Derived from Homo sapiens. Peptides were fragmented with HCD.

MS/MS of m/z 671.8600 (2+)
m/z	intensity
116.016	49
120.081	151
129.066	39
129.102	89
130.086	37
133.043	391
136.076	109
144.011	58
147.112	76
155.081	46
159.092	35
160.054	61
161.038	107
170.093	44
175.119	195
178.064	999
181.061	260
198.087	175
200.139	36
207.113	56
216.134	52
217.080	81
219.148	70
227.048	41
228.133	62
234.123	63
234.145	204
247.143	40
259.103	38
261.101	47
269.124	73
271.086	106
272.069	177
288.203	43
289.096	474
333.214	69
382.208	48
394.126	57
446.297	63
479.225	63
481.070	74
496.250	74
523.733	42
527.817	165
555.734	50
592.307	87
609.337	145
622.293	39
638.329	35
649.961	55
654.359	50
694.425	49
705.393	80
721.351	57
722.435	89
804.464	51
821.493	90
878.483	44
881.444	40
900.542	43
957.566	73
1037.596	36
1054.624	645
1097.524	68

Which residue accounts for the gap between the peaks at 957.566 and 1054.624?
Difference 97.058, in line with proline (P) (residue mass 97.053).

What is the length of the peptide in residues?
It contains 12 residues.

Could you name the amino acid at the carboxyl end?
Lysine (K).

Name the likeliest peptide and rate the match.
C(cam)QPGNLNILVSK (very high)

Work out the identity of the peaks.
y10 (1054.624); b2 (289.096); a1 (133.043); y2 (234.145); b2-NH3 (272.069); y10(2+) (527.817); internal PGNLNI (609.337); b2-H2O (271.086); y1-H2O (129.102); y1 (147.112); internal PGNLN (496.250); internal PGN (269.124); y9 (957.566); y3 (333.214); y4 (446.297); y2-H2O (216.134); internal PGNL (382.208); a2 (261.101); y8 (900.542); y1-NH3 (130.086); y10-NH3 (1037.596)

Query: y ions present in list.
y1, y2, y3, y4, y8, y9 and y10.

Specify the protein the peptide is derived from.
Cysteine-rich motor neuron 1 protein (CRIM1, Q9NZV1), residues 222 to 233.